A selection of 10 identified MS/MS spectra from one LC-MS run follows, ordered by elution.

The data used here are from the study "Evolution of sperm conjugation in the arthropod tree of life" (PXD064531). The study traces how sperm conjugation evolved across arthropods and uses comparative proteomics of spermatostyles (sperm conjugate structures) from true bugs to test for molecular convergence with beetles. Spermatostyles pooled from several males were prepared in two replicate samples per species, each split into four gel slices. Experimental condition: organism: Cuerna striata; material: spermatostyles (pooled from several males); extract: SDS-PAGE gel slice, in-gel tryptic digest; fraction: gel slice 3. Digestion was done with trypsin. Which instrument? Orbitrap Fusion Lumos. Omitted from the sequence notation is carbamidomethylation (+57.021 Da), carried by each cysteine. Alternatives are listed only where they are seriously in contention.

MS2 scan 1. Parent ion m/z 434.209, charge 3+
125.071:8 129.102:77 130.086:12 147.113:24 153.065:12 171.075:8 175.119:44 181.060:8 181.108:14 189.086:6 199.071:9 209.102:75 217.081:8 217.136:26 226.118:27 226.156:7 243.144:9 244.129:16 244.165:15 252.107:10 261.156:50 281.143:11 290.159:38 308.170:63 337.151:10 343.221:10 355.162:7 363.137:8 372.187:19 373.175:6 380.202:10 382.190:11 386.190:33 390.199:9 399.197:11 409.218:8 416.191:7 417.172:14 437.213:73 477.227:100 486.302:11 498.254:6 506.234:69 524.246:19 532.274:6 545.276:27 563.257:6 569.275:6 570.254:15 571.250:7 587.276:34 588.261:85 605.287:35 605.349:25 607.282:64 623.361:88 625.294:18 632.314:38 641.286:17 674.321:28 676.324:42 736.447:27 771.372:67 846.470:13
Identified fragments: 147.113 (y1), 261.156 (y2), 390.199 (y3), 477.227 (y4), 605.287 (y5), 676.324 (y6), 209.102 (b2), 308.170 (b3), 437.213 (b4), 524.246 (b5), 625.294 (b6), 129.102 (y1-H2O), 130.086 (y1-NH3), 243.144 (y2-H2O), 244.129 (y2-NH3), 372.187 (y3-H2O), 373.175 (y3-NH3), 587.276 (y5-H2O), 588.261 (y5-NH3), 290.159 (b3-H2O), 506.234 (b5-H2O), 607.282 (b6-H2O), 181.108 (a2), 409.218 (a4), 171.075 (int. ST-H2O), 189.086 (int. ST), 199.071 (int. ES-H2O), 217.081 (int. ES)
Best hit: HAVESTAQSENK
Reliability: confident
Modified residues: none

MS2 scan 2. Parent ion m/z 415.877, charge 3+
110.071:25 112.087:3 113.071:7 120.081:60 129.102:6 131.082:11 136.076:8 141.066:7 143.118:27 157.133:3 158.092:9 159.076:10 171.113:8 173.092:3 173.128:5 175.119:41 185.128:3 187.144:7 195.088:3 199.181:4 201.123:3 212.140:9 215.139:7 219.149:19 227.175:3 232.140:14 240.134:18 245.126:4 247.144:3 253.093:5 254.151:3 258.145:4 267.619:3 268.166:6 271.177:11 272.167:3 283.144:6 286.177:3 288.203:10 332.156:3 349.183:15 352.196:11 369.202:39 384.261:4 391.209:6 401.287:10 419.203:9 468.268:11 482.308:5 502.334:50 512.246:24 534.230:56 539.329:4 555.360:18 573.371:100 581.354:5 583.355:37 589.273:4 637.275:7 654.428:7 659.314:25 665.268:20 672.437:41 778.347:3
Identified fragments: 175.119 (y1), 232.140 (y2), 369.202 (y3), 468.268 (y4), 581.354 (y5), 419.203 (b4), 534.230 (b5), 267.619 (b5++), 665.268 (b6), 158.092 (y1-NH3), 141.066 (a2), 254.151 (a3), 391.209 (a4), 637.275 (a6), 110.071 (imm H), 112.087 (imm R-NH3)
Best hit: (pyro)-QGIHDMLVHGR
Reliability: confident
Modified residues: cyclisation to pyroglutamate on the N-terminus
Protein: Parkin coregulated gene protein homolog (g.27822, A0A1B6G4I2)

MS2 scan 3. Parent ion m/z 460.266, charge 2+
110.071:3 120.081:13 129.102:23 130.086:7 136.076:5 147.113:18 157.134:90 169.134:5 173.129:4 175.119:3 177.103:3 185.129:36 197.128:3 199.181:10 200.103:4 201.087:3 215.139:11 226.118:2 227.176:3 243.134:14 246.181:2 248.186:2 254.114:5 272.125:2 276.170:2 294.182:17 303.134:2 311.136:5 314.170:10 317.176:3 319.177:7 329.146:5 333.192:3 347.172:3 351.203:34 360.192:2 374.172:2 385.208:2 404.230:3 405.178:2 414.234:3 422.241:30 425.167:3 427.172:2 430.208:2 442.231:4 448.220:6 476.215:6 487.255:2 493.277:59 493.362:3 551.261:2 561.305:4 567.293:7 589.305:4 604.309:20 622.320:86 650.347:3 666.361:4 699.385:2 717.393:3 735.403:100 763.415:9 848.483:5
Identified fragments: 147.113 (y1), 294.182 (y2), 351.203 (y3), 422.241 (y4), 493.277 (y5), 622.320 (y6), 735.403 (y7), 848.483 (y8), 185.129 (b2), 129.102 (y1-H2O), 130.086 (y1-NH3), 276.170 (y2-H2O), 333.192 (y3-H2O), 404.230 (y4-H2O), 604.309 (y6-H2O), 717.393 (y7-H2O), 157.134 (a2), 199.181 (int. LI-CO), 200.103 (int. AAG), 201.087 (int. EA), 215.139 (int. IE-CO), 227.176 (int. LI), 243.134 (int. IE), 254.114 (int. EAA-H2O), 272.125 (int. EAA), 314.170 (int. IEA), 329.146 (int. EAAG), 347.172 (int. AAGF), 385.208 (int. IEAA), 120.081 (imm F)
Best hit: ALIEAAGFK
Reliability: confident
Modified residues: none
Protein: Trehalose 6-phosphate phosphatase (g.36273, A0A1B6GZM0)

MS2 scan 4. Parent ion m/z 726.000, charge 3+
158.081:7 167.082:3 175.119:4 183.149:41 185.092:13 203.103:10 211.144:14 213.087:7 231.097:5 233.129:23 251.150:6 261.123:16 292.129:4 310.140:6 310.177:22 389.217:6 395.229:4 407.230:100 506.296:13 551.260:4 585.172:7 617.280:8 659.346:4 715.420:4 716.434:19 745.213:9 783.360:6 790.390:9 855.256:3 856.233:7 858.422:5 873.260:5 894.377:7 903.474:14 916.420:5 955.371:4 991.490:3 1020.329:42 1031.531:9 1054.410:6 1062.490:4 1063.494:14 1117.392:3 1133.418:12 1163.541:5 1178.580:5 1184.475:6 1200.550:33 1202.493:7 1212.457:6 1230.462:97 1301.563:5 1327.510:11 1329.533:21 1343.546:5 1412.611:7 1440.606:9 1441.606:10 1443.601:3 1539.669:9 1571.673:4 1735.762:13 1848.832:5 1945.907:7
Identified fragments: 310.177 (y2), 407.230 (y3), 506.296 (y4), 716.434 (y6), 991.490 (y8), 1163.541 (y10), 1735.762 (y14), 1848.832 (y15), 1945.907 (y16), 231.097 (b2), 389.217 (y3-H2O), 1443.601 (y12-NH3), 1571.673 (y13-NH3), 916.420 (y15-NH3++), 213.087 (b2-H2O), 310.140 (b3-H2O), 1327.510 (b11-H2O), 203.103 (a2), 783.360 (int. PIFQCH)
Best hit: ETPIFQCHGDCDPIVPYK
Reliability: confident
Modified residues: only the fixed ones
Further peaks fit a co-eluting peptide: GTNFQLMENIQR (2+, m/z 725.86): 175.119 (y1), 659.346 (y5), 790.390 (y6), 903.474 (y7), 1031.531 (y8)

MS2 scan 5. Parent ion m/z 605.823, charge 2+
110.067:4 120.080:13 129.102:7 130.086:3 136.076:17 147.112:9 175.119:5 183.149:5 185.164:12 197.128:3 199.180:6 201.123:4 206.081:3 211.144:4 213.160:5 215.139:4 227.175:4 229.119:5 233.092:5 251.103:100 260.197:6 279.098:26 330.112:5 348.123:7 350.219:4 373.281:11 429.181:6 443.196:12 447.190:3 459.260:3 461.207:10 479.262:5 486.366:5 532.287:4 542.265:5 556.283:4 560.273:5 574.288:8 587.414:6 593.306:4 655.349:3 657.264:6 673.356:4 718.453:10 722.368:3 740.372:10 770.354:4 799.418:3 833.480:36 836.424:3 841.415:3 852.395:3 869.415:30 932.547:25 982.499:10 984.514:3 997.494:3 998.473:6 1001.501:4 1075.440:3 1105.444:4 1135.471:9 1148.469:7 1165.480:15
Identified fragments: 147.112 (y1), 260.197 (y2), 373.281 (y3), 486.366 (y4), 587.414 (y5), 718.453 (y6), 833.480 (y7), 932.547 (y8), 279.098 (b2), 129.102 (y1-H2O), 130.086 (y1-NH3), 251.103 (a2), 197.128 (int. TI-H2O), 199.180 (int. IL-CO), 215.139 (int. TI), 227.175 (int. IL), 330.112 (int. DMT-H2O), 348.123 (int. DMT), 447.190 (int. VDMT), 459.260 (int. MTIL), 461.207 (int. DMTI), 136.076 (imm Y)
Best hit: DYVDMTILIK
Reliability: confident
Modified residues: none
Protein: aconitate hydratase (g.37025, A0A1B6G2I2)

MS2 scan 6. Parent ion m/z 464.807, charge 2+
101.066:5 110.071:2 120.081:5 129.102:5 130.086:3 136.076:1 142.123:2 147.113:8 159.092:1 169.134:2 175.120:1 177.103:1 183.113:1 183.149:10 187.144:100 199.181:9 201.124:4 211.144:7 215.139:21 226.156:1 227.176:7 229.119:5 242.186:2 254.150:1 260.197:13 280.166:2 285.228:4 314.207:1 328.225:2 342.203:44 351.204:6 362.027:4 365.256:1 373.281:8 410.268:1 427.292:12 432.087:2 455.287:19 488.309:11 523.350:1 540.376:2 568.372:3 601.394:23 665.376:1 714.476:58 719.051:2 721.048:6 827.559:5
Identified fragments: 147.113 (y1), 260.197 (y2), 373.281 (y3), 488.309 (y4), 601.394 (y5), 714.476 (y6), 827.559 (y7), 215.139 (b2), 328.225 (b3), 129.102 (y1-H2O), 130.086 (y1-NH3), 242.186 (y2-H2O), 187.144 (a2), 199.181 (int. IL-CO), 201.124 (int. LD-CO), 227.176 (int. IL), 229.119 (int. LD), 342.203 (int. LLD), 455.287 (int. ILLD)
Best hit: TILLDLIK
Reliability: confident
Modified residues: none
Protein: Uncharacterized protein (g.9229, A0A1B6FBX7)

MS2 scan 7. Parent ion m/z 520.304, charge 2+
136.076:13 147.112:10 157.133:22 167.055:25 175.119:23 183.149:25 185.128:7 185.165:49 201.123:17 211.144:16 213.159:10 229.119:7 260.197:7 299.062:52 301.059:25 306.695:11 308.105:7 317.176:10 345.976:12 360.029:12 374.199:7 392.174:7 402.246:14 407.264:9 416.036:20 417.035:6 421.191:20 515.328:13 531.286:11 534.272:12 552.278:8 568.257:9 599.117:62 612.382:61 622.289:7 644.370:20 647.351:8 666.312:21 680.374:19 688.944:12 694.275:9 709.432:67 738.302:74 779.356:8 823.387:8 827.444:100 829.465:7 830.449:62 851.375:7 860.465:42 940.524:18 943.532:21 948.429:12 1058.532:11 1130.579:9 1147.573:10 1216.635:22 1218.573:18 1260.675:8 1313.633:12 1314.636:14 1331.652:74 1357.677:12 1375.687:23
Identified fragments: 147.112 (y1), 260.197 (y2), 407.264 (y3), 680.374 (y5), 827.444 (y6), 940.524 (y7), 213.159 (b2), 185.165 (a2)
Best hit: VIFCLFLK
Reliability: confident
Modified residues: only the fixed ones

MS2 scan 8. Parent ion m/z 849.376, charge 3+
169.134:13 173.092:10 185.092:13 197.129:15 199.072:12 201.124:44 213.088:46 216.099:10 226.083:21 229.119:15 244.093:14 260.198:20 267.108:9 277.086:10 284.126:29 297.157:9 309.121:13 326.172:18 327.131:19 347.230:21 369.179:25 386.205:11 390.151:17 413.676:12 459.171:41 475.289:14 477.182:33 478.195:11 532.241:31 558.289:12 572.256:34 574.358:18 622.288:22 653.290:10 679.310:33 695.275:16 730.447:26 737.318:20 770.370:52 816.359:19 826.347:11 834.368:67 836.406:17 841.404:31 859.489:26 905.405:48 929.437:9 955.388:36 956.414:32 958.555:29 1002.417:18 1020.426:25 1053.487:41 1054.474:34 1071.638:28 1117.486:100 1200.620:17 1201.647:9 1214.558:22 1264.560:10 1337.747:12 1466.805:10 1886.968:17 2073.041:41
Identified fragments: 622.288 (y5), 737.318 (y6), 834.368 (y7), 905.405 (y8), 1020.426 (y9), 1117.486 (y10), 1264.560 (y11), 229.119 (b2), 326.172 (b3), 386.205 (y3-H2O), 558.289 (y5-CH4SO), 770.370 (y7-CH4SO), 816.359 (y7-H2O), 841.404 (y8-CH4SO), 1002.417 (y9-H2O), 1053.487 (y10-CH4SO), 201.124 (a2), 284.126 (int. PDA), 532.241 (int. PVYGD), 679.310 (int. PVYGDF)
Best hit: DLPVYGDFM(ox)EVFPDAPDAM(ox)EQK
Reliability: probable
Modified residues: oxidation on M9 and oxidation on M19
Protein: Uncharacterized protein (g.16097, A0A1B6G5A7)
Further peaks fit a co-eluting peptide: ENTEGEYSGIEHEIVEGVVQSIK (3+, m/z 849.41): 244.093 (b2), 260.198 (y2), 347.230 (y3), 475.289 (y4), 574.358 (y5), 730.447 (y7), 859.489 (y8), 958.555 (y9), 1071.638 (y10), 1337.747 (y12)

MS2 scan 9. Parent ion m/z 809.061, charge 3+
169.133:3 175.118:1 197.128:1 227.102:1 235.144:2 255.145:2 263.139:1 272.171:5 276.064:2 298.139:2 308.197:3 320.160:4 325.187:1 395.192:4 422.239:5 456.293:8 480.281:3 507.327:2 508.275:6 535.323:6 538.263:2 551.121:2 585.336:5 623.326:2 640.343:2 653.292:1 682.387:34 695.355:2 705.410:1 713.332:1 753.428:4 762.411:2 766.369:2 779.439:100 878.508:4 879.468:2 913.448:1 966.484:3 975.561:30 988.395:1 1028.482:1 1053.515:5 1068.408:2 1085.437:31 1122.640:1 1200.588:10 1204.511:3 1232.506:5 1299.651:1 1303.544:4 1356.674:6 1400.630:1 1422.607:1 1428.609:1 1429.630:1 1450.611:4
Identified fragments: 175.118 (y1), 272.171 (y2), 456.293 (y4), 585.336 (y5), 682.387 (y6), 779.439 (y7), 878.508 (y8), 975.561 (y9), 640.343 (b6), 753.428 (b7), 1028.482 (b9), 1303.544 (b11), 1450.611 (b12), 255.145 (y2-NH3), 762.411 (y7-NH3), 1422.607 (a12), 169.133 (int. PV-CO), 197.128 (int. PV), 227.102 (int. PE), 276.064 (int. CD), 298.139 (int. PEA), 308.197 (int. PPL), 325.187 (int. PLN), 395.192 (int. PPEA), 422.239 (int. PPLN), 508.275 (int. PPEAI), 535.323 (int. PPLNL), 551.121 (int. CDCD), 695.355 (int. PPLNLC), 713.332 (int. PLNLCD)
Best hit: FAPPLNLCDCDFPVPPEAIPR
Reliability: confident
Modified residues: only the fixed ones

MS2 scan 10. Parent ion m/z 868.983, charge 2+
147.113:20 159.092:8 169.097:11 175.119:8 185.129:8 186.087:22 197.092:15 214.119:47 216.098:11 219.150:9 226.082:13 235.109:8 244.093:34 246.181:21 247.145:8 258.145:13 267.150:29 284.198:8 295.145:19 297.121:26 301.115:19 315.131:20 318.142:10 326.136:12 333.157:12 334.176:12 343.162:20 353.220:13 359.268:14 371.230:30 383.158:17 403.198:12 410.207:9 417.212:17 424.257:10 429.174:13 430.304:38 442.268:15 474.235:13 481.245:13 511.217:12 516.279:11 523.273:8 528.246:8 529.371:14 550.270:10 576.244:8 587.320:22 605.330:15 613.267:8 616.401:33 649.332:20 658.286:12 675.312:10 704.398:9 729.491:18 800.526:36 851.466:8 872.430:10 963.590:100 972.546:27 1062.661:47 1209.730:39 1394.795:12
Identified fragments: 147.113 (y1), 246.181 (y2), 359.268 (y3), 430.304 (y4), 529.371 (y5), 616.401 (y6), 729.491 (y7), 800.526 (y8), 963.590 (y9), 1062.661 (y10), 1209.730 (y11), 1394.795 (y13), 214.119 (b2), 343.162 (b3), 528.246 (b5), 675.312 (b6), 197.092 (b2-NH3), 326.136 (b3-NH3), 383.158 (b4-NH3), 511.217 (b5-NH3), 658.286 (b6-NH3), 185.129 (int. AL), 186.087 (int. GQ), 216.098 (int. NE-CO), 219.150 (int. FV-CO), 226.082 (int. NE-H2O), 235.109 (int. YA), 244.093 (int. NE), 247.145 (int. FV), 258.145 (int. SVA), 284.198 (int. VAI), 297.121 (int. EGQ-H2O), 301.115 (int. NEG), 315.131 (int. EGQ), 333.157 (int. GQF), 334.176 (int. VYA), 371.230 (int. ALSV), 410.207 (int. FVY), 429.174 (int. NEGQ), 481.245 (int. FVYA)
Best hit: VNEGQFVYALSVAIVK
Reliability: confident
Modified residues: none